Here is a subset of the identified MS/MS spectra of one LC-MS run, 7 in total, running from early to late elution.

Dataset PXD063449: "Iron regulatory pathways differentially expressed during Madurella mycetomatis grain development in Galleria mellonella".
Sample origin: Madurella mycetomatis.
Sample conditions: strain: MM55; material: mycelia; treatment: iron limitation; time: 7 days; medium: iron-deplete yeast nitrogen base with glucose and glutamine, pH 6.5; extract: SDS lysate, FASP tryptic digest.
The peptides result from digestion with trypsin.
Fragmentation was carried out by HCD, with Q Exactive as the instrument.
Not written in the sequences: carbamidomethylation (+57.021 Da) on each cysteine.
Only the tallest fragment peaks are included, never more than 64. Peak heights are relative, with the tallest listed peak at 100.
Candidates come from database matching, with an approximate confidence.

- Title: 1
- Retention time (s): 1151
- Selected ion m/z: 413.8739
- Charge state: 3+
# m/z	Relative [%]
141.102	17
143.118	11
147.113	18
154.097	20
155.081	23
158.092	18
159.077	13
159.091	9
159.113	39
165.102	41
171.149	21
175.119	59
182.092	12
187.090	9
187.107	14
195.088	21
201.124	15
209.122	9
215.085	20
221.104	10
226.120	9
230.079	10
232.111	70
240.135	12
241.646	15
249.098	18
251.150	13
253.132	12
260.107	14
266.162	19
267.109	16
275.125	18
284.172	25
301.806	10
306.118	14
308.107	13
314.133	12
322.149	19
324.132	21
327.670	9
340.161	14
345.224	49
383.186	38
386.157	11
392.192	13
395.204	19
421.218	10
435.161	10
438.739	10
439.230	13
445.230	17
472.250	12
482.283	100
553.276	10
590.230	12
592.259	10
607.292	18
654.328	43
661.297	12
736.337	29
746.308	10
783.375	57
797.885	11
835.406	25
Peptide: QAASVEGDHGLR
Probability: 0.90
Not ruled out: n/a
Chemical formula: C50H82N18O19
Calculated mass: 1238.6004 Da
Intensity explained: 35%
From protein: SWI/SNF and RSC complexes subunit ssr2 (MMYC01_200104, A0A150ASX8)
Precursor neutral mass: 1238.600 Da
Order not shown by the fragments: Q1-V5, G7-D8, G10-L11
What each peak is: 158.092 [y1-NH3], 175.119 [y1], 182.092 [b2-H2O], 241.646 [y4++], 253.132 [b3-H2O], 327.670 [y6++], 340.161 [b4-H2O], 345.224 [y3], 383.186 [y7-H2O++], 392.192 [y7++], 439.230 [b5-H2O], 482.283 [y4], 654.328 [y6], 783.375 [y7]

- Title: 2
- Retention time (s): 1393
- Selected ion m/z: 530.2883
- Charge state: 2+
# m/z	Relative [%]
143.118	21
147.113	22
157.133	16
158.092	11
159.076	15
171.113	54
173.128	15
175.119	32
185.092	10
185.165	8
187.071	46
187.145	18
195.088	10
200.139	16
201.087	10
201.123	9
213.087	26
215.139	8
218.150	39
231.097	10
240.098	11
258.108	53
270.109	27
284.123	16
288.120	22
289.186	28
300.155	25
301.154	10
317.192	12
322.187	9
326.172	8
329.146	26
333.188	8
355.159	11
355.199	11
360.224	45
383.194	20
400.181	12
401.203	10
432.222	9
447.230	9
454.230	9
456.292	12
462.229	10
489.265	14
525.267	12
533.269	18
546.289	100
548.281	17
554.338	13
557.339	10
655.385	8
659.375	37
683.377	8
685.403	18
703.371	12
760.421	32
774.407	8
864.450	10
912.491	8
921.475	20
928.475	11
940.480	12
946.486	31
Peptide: LGETIGEAAAK
Probability: 0.99
Not ruled out: n/a
Chemical formula: C45H78N12O17
Calculated mass: 1058.5608 Da
Intensity explained: 65%
From protein: NASP-related protein sim3 (MMYC01_202232, A0A175WAD2)
Precursor neutral mass: 1058.562 Da
Order not shown by the fragments: none
What each peak is: 143.118 [a2], 147.113 [y1], 159.076 [internal-GE-CO], 171.113 [b2], 187.071 [internal-GE], 187.145 [internal-TI-CO], 200.139 [y2-H2O], 201.087 [internal-EA], 201.123 [y2-NH3], 213.087 [internal-ET-H2O], 215.139 [internal-TI], 218.150 [y2], 231.097 [internal-ET], 240.098 [internal-GEA-H2O], 258.108 [internal-GEA], 270.109 [internal-GET-H2O], 288.120 [internal-GET], 289.186 [y3], 300.155 [b3], 329.146 [internal-GEAA], 360.224 [y4], 383.194 [b4-H2O], 401.203 [b4], 489.265 [y5], 546.289 [y6], 659.375 [y7], 760.421 [y8], 928.475 [y10-H2O], 946.486 [y10]

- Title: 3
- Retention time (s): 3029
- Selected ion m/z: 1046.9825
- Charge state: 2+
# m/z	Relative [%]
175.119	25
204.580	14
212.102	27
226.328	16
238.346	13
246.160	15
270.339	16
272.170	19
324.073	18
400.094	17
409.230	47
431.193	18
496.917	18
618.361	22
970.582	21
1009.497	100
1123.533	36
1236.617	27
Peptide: AVESFCYLNPSFGPDHPR
Probability: 0.90
Not ruled out: n/a
Chemical formula: C94H133N25O28S
Calculated mass: 2091.9473 Da
Intensity explained: 60%
From protein: Isopenicillin N synthase (MMYC01_200574, A0A175WGJ3)
Precursor neutral mass: 2091.950 Da
Order not shown by the fragments: A1-Y7, P10-D15
What each peak is: 175.119 [y1], 212.102 [internal-NP], 272.170 [y2], 409.230 [y3], 1009.497 [y9], 1123.533 [y10], 1236.617 [y11]

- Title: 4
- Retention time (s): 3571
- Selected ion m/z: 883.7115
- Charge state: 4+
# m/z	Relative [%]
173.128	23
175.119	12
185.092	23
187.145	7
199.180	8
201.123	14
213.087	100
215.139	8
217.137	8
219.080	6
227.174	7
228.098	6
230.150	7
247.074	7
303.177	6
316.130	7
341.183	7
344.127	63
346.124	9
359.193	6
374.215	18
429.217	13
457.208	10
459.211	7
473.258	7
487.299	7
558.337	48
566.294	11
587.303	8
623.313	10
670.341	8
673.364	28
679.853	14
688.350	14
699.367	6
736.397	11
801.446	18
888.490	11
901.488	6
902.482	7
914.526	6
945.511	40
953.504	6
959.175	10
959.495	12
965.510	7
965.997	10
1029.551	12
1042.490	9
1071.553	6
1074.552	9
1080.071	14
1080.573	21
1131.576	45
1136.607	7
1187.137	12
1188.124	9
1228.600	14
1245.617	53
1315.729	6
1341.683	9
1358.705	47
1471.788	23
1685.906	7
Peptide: VTPDMLGSTGSITITKEDTIILNGEGSKDAIAQR
Probability: 0.99
Not ruled out: n/a
Chemical formula: C149H255N41O55S
Calculated mass: 3530.8138 Da
Intensity explained: 82%
From protein: Heat shock protein 60 (MMYC01_201385, A0A175WCI9)
Precursor neutral mass: 3530.817 Da
Order not shown by the fragments: V1-T2, P3-L6, G7-I12, K16-D18, T19-I20, S27-K28
What each peak is: 173.128 [a2], 175.119 [y1], 185.092 [internal-PD-CO], 187.145 [internal-IT-CO], 199.180 [internal-II-CO], 201.123 [b2], 213.087 [internal-PD], 215.139 [internal-IT], 219.080 [internal-DM-CO], 227.174 [internal-II], 230.150 [internal-TK], 247.074 [internal-DM], 303.177 [y2], 341.183 [internal-TKE-H2O], 344.127 [internal-PDM], 346.124 [internal-EDT], 359.193 [internal-TKE], 374.215 [y3], 459.211 [internal-EDTI], 473.258 [y9++], 487.299 [y4], 558.337 [y5], 566.294 [y11++], 623.313 [y12++], 673.364 [y6], 679.853 [y13++], 736.397 [y14++], 888.490 [y8], 945.511 [y9], 959.175 [y28+++], 1029.551 [y19++], 1071.553 [y20-NH3++], 1074.552 [y10], 1080.071 [y20++], 1080.573 [y20++ isotope], 1131.576 [y11], 1136.607 [y21++], 1187.137 [y22++], 1228.600 [y12-NH3], 1245.617 [y12], 1341.683 [y13-NH3], 1358.705 [y13], 1471.788 [y14], 1685.906 [y16]

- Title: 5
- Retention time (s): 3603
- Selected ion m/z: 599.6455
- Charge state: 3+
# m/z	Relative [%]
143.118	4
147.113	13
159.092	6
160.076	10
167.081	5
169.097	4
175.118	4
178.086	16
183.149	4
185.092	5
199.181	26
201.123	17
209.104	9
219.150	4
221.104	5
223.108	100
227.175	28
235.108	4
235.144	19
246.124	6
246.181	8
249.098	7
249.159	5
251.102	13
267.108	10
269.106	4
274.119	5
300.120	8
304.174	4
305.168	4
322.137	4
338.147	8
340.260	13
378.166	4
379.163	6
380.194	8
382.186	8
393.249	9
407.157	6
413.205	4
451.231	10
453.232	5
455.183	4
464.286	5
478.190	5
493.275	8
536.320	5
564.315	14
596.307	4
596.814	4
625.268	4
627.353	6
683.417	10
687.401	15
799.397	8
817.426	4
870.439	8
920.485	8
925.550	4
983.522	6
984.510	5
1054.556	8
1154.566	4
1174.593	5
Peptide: SYLLEHAIAGDYAFVK
Probability: 0.99
Not ruled out: n/a
Chemical formula: C85H125N19O24
Calculated mass: 1795.9145 Da
Intensity explained: 40%
From protein: Succinyl-CoA:3-ketoacid-coenzyme A transferase (MMYC01_201339, A0A175WF01)
Precursor neutral mass: 1795.915 Da
Order not shown by the fragments: S1-Y2, L3-E5, G10-D11
What each peak is: 147.113 [y1], 223.108 [a2], 246.181 [y2], 251.102 [b2], 338.147 [internal-EHA], 380.194 [internal-LEH], 393.249 [y3], 407.157 [internal-AGDY], 451.231 [internal-LEHA], 464.286 [y4], 493.275 [internal-LLEH], 596.307 [y11++], 627.353 [y5], 799.397 [y7], 870.439 [y8], 983.522 [y9], 1054.556 [y10], 1174.593 [y11-NH3]

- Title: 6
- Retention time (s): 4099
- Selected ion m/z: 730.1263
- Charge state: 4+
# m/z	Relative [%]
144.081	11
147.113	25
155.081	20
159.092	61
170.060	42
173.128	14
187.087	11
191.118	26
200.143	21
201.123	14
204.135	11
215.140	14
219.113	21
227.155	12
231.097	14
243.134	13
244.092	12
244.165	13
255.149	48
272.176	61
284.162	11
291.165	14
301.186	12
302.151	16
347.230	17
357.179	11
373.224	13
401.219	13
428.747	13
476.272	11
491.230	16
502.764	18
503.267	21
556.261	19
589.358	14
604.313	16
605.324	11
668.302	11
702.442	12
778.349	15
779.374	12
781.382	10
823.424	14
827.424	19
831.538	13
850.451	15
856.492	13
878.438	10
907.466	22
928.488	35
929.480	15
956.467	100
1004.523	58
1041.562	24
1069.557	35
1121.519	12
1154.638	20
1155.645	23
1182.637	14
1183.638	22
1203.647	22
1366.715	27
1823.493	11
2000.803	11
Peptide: WLENVSTHPSVTSIYDEEKIIESIK
Probability: 0.90
Not ruled out: n/a
Chemical formula: C131H205N31O44
Calculated mass: 2916.4757 Da
Intensity explained: 22%
From protein: Glutathione S-transferase (MMYC01_205573, A0A175W4G8)
Precursor neutral mass: 2916.476 Da
Order not shown by the fragments: W1-I14, D16-K19, S23-I24
What each peak is: 147.113 [y1], 159.092 [Imm-W], 272.176 [a2], 284.162 [internal-PSV], 347.230 [y3], 357.179 [internal-LEN], 401.219 [a3], 476.272 [y4], 589.358 [y5], 702.442 [y6], 1203.647 [y10], 1366.715 [y11]
Likely also present: LRGIEEEEILPGFVLCSPK, charge 3, m/z 729.39; its peaks: 244.165 [y2], 491.230 [y4], 604.313 [y5], 827.424 [b7], 850.451 [y7], 956.467 [b8], 1004.523 [y9], 1069.557 [b9], 1182.637 [b10]

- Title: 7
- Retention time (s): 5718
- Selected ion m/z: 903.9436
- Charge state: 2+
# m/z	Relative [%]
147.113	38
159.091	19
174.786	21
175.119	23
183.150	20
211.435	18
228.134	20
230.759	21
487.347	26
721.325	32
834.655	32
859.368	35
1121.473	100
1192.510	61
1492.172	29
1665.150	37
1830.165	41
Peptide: [Gln->pyro-Glu]-QRWEEFFDALNAAVK
Probability: 0.90
Not ruled out: n/a
Chemical formula: C84H119N21O24
Calculated mass: 1805.8737 Da
Intensity explained: 48%
From protein: Zinc finger protein ZPR1 (MMYC01_200747, A0A175WIS4)
Precursor neutral mass: 1805.873 Da
Order not shown by the fragments: Q1-F6, F7-D8, L10-V14
What each peak is: 147.113 [y1], 159.091 [Imm-W], 228.134 [internal-LN], 859.368 [b6], 1121.473 [b8], 1192.510 [b9]